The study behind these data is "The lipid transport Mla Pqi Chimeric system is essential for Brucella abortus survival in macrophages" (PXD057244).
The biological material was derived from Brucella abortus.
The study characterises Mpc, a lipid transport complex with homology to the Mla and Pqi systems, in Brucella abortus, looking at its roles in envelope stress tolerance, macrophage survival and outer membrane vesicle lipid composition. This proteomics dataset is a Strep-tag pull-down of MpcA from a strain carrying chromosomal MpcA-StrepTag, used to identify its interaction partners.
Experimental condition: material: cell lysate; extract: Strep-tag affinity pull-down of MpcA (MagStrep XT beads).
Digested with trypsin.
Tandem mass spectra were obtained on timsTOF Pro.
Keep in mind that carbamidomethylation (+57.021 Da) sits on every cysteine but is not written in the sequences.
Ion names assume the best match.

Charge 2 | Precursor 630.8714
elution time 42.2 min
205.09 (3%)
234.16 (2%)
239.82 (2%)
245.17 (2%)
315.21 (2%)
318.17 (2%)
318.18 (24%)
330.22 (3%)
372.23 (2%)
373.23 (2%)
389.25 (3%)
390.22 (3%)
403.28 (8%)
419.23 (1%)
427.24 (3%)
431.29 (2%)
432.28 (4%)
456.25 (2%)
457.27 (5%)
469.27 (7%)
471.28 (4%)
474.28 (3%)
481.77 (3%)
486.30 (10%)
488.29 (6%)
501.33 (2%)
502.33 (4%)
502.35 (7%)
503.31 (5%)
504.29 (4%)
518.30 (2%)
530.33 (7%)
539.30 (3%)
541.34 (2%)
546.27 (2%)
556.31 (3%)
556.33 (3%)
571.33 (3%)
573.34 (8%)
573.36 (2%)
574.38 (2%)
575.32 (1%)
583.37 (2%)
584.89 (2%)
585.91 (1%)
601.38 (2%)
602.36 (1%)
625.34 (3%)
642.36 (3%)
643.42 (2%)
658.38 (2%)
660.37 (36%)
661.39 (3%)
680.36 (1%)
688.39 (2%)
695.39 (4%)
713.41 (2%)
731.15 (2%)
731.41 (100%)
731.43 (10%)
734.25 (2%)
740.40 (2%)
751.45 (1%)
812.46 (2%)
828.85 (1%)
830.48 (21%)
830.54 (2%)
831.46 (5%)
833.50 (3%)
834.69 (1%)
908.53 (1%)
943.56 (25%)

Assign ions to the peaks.
389.25,y3
486.30,y4
573.34,y5
660.37,y6
731.41,y7
830.48,y8
943.56,y9
602.36,y11++
205.09,b2
318.18,b3
530.33,b5
601.38,b6
469.27,y4-NH3
556.31,y5-NH3
642.36,y6-H2O
713.41,y7-H2O
812.46,y8-H2O
583.37,b6-H2O

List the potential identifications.
GFLLVASSPLTR - 99%